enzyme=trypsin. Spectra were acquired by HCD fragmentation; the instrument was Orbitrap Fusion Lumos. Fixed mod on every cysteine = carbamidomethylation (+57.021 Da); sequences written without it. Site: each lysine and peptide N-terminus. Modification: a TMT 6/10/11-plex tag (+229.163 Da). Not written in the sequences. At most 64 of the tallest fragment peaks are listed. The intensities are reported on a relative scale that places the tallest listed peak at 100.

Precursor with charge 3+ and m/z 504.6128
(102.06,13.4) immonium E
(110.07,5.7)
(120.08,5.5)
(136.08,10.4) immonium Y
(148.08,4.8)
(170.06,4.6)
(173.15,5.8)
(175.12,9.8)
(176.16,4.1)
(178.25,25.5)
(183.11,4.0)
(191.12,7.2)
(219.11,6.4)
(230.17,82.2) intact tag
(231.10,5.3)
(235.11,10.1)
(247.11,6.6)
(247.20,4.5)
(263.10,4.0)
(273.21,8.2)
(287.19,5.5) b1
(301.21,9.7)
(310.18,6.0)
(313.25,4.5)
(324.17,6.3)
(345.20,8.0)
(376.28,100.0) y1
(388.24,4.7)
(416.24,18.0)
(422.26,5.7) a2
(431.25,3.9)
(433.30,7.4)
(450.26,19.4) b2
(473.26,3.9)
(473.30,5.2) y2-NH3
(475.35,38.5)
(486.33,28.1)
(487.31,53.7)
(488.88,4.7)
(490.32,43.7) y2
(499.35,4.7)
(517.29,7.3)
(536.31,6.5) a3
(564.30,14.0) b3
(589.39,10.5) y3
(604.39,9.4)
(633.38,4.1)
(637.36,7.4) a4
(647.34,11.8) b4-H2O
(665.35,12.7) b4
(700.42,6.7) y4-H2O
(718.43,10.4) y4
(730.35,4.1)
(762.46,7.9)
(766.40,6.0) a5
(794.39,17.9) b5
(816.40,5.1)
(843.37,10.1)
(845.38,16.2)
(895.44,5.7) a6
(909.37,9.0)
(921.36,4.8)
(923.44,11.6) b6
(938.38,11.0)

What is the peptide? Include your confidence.
GYNTEEVNK
Match confidence: 0.99

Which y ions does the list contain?
y1, y2, y3 and y4.

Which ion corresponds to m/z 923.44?
The ion at m/z 923.44 is b6, corresponding to the first 6 residues (GYNTEE), charge 1+.

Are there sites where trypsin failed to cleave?
None.

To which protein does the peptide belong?
DivIVA family protein (Dhaf_4043, B8FT37), residues 19 to 27.